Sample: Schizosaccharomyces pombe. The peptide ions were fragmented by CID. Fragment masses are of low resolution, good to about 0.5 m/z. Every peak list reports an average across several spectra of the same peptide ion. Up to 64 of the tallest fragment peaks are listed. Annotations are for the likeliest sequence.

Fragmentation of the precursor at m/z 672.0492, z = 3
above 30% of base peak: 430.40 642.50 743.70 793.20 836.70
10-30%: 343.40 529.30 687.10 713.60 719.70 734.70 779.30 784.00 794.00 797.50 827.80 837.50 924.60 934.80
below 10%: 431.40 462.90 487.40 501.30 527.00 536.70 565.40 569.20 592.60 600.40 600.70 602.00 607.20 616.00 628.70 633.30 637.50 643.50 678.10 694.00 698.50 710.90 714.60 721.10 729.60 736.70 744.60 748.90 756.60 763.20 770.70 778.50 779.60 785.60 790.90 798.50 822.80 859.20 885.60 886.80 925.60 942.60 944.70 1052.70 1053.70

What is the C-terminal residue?
Lysine, i.e. K.

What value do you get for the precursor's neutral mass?
Multiplying (m/z − 1.00728) by 3 gives a neutral mass of 2013.126 Da.

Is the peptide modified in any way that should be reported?
Negative.

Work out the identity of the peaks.
430.40,y4
529.30,y5 +V
642.50,y6 +L
713.60,y7 +A
885.60,y9 +TA
942.60,y10 +G
698.50,b6
797.50,b7 +V
944.70,b8 +F
536.70,b10^2+ +GA
565.40,b11^2+ +G
616.00,b12^2+ +T
687.10,b14^2+ +AA
743.70,b15^2+ +L
793.20,b16^2+ +V
934.80,b19^2+ +SPV
1052.70,y12-H2O
527.00,y12-H2O^2+
600.40,y13-H2O^2+
779.60,b7-H2O
734.70,b15-H2O^2+
784.00,b16-H2O^2+
343.40,y3 or b3
827.80,b17-H2O^2+ or y17-H2O^2+
836.70,y17^2+ or b17^2+
431.40,y4 iso1
643.50,y6 iso1
714.60,y7 iso1
798.50,b7 iso1
1053.70,y12-H2O iso1

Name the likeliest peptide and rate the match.
EGRLLEVFGAGTAALVSPVK [confident]

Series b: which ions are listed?
b6, b7, b8, b10, b11, b12, b14, b15, b16 and b19.